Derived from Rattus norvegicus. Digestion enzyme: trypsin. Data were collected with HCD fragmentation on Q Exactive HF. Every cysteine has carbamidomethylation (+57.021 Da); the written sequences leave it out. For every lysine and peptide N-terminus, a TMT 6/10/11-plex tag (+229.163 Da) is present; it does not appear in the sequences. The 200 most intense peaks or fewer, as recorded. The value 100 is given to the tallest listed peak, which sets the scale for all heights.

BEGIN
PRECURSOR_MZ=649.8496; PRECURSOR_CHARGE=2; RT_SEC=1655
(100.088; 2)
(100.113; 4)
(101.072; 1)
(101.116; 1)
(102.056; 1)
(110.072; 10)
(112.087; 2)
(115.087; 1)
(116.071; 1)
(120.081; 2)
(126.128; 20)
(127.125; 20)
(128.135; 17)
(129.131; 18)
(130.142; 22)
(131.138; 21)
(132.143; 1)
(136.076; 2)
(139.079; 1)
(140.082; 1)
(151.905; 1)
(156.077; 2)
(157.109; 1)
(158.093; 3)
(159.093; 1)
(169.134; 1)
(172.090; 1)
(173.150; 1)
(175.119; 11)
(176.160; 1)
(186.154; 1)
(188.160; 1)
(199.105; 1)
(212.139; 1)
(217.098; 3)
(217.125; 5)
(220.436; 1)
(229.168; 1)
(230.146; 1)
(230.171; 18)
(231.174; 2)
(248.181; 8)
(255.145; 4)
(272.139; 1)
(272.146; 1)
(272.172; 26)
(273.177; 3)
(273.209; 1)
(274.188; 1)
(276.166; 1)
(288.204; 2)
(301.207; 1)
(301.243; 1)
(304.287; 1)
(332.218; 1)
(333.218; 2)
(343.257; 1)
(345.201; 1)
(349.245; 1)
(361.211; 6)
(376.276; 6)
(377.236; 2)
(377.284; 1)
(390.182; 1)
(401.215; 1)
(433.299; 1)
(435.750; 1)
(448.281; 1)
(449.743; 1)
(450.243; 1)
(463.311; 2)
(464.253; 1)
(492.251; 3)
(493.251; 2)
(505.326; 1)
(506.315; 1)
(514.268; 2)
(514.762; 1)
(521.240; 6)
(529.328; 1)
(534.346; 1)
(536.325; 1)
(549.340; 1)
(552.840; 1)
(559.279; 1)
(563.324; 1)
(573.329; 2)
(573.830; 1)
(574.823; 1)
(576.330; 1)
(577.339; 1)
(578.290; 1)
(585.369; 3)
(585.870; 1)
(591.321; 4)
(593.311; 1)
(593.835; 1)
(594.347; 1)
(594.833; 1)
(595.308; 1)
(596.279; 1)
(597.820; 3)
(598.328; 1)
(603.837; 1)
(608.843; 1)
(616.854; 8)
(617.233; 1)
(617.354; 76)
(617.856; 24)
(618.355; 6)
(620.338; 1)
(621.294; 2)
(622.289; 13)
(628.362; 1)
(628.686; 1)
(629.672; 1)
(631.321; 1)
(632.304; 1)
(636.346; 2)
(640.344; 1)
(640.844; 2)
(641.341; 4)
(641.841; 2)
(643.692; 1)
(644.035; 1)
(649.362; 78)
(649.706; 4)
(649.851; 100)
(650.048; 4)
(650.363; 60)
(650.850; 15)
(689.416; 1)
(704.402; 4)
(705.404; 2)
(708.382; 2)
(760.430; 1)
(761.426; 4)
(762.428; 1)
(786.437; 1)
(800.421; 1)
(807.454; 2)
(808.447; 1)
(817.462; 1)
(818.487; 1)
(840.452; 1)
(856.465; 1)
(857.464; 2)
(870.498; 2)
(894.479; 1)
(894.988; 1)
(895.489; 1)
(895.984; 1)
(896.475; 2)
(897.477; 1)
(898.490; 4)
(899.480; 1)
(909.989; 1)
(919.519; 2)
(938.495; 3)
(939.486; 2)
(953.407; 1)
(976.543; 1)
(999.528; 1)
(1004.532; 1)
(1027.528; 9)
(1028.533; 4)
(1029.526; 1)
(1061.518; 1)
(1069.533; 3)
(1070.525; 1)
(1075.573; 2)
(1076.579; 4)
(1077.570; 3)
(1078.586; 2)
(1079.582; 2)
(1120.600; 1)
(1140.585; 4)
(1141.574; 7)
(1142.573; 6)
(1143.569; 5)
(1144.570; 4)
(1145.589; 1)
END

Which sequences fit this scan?
MMVLGHEPR - 0.99

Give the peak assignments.
y1 +R	175.119
y2 +P	272.172
y3 +E	401.215
y6 +LGH	708.382
y7 +V	807.454
y8 +M	938.495
b1 +M	361.211
b2 +M	492.251
b3 +V	591.321
b4 +L	704.402
b5 +G	761.426
b6 +H	898.490
b6^2	449.743
b7 +E	1027.528
b7^2	514.268
y1-H2O	157.109
y1-NH3	158.093
y2-NH3	255.145
y4-NH3	521.240
a1	333.218
a2	464.253
a3	563.324
a7	999.528
p-H2O^2	640.844
p-NH3^2	641.341
p^2	649.851
immonium E	102.056
immonium H	110.072
immonium R-NH3	112.087
tag ion	230.171
tag reporter	126.128
tag reporter	127.125
tag reporter	128.135
tag reporter	129.131
tag reporter	130.142
tag reporter	131.138
tag reporter iso1	132.143
tag ion iso1	231.174
y2 iso1	273.177
b6^2 iso1	450.243
b2 iso1	493.251
p-NH3^2 iso1	641.841
b4 iso1	705.404
b5 iso1	762.428
b7 iso1	1028.533